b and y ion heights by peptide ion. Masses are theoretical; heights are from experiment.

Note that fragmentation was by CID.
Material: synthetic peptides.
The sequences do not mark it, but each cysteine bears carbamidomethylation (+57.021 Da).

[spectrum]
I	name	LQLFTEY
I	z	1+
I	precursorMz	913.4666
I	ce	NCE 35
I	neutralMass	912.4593
#m/z;intensidade;atribuição
311.124;20;y2
355.234;110;b3
412.171;50;y3
502.302;180;b4
559.240;160;y4
603.350;190;b5
672.324;280;y5
732.393;999;b6
800.383;20;y6

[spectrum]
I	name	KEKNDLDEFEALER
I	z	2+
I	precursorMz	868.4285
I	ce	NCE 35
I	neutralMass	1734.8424
#m/z;intensidade;atribuição
258.145;20;b2
304.162;50;y2
386.240;90;b3
417.246;80;y3
488.283;370;y4
500.283;30;b4
615.310;230;b5
617.325;180;y5
618.791;50;y10^2+
660.309;10;b11^2+
716.851;20;b12^2+
728.394;150;b6
739.860;999;y12^2+
764.394;420;y6
781.373;20;b13^2+
804.381;639;y13^2+
843.421;509;b7
893.436;929;y7
972.463;140;b8
1008.463;689;y8
1119.532;70;b9
1121.547;769;y9
1236.574;410;y10
1248.574;160;b10
1319.611;40;b11
1350.617;549;y11
1432.695;50;b12
1478.712;110;y12
1561.738;100;b13
1607.755;50;y13

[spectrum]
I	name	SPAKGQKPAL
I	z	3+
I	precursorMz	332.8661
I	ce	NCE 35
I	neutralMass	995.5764
#m/z;intensidade;atribuição
132.102;15;y1
185.092;103;b2
371.235;29;y7^2+
406.753;999;y8^2+
433.248;88;b9^2+
455.279;705;y9^2+
613.367;15;y6

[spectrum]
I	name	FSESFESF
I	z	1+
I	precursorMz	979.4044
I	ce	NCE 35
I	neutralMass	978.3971
#m/z;intensidade;atribuição
364.150;310;b3
382.161;80;y3
451.182;218;b4
529.229;149;y4
598.251;390;b5
616.261;161;y5
727.293;999;b6
745.304;207;y6
814.325;896;b7
832.336;126;y7

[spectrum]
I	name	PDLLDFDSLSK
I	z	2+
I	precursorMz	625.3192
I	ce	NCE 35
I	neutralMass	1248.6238
#m/z;intensidade;atribuição
213.087;280;b2
234.145;50;y2
326.171;430;b3
347.229;20;y3
434.261;200;y4
439.255;140;b4
549.288;130;y5
554.282;280;b5
696.356;450;y6
701.350;40;b6
811.383;999;y7
816.377;140;b7
903.409;10;b8
924.467;529;y8
1016.494;30;b9
1037.551;400;y9
1103.526;20;b10
1152.578;150;y10

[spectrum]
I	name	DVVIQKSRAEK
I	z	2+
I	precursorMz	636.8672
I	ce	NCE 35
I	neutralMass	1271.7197
#m/z;intensidade;atribuição
215.103;400;b2
276.155;31;y2
314.171;692;b3
347.193;61;y3
423.743;61;y7^2+
427.255;169;b4
463.775;138;b8^2+
480.285;353;y8^2+
499.293;92;b9^2+
503.294;138;y4
529.819;815;y9^2+
555.314;154;b5
563.814;461;b10^2+
579.354;999;y10^2+
590.326;692;y5
683.409;31;b6
718.421;784;y6
770.441;61;b7
846.479;891;y7
926.542;184;b8
959.563;507;y8
997.579;138;b9
1058.632;92;y9
1126.621;246;b10

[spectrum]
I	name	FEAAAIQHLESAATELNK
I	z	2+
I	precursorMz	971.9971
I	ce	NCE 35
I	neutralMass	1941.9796
#m/z;intensidade;atribuição
277.118;20;b2
348.155;120;b3
374.240;170;y3
419.193;50;b4
490.230;120;b5
491.261;20;b9^2+
503.282;80;y4
555.783;30;b10^2+
599.299;20;b11^2+
603.314;120;b6
604.330;210;y5
606.815;60;y11^2+
634.817;20;b12^2+
670.336;30;b13^2+
670.844;10;y12^2+
675.367;220;y6
720.859;20;b14^2+
727.386;100;y13^2+
731.372;80;b7
746.404;150;y7
762.904;250;y14^2+
785.381;30;b15^2+
798.423;270;y15^2+
833.436;999;y8
841.923;50;b16^2+
868.431;290;b8
898.944;60;b17^2+
962.479;579;y9
981.515;210;b9
1075.563;549;y10
1110.558;549;b10
1197.590;140;b11
1212.622;999;y11
1268.627;220;b12
1339.664;360;b13
1340.680;769;y12
1440.712;110;b14
1453.765;340;y13
1524.802;150;y14
1569.754;230;b15
1595.839;30;y15
1666.876;40;y16
1682.838;230;b16
1796.881;40;b17

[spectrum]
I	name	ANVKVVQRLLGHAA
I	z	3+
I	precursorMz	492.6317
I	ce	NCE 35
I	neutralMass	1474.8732
#m/z;intensidade;atribuição
161.092;38;y2
186.087;90;b2
285.156;51;b3
298.151;26;y3
355.172;51;y4
369.224;38;y7^2+
370.227;26;b7^2+
413.251;38;b4
433.254;115;y8^2+
448.277;333;b8^2+
468.257;167;y5
482.788;179;y9^2+
512.319;38;b5
532.322;295;y10^2+
561.361;64;b10^2+
581.341;77;y6
589.872;269;b11^2+
596.370;320;y11^2+
611.388;26;b6
645.904;231;y12^2+
658.401;615;b12^2+
693.920;999;b13^2+
702.925;90;y13^2+
895.547;13;b8
964.569;13;y9

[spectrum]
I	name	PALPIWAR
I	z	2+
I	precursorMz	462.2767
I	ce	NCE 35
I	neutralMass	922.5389
#m/z;intensidade;atribuição
169.097;330;b2
282.181;340;b3
321.690;50;y5^2+
378.232;120;y6^2+
379.234;50;b4
432.235;30;y3
492.318;10;b5
545.319;30;y4
642.372;999;y5
755.456;200;y6
826.493;50;y7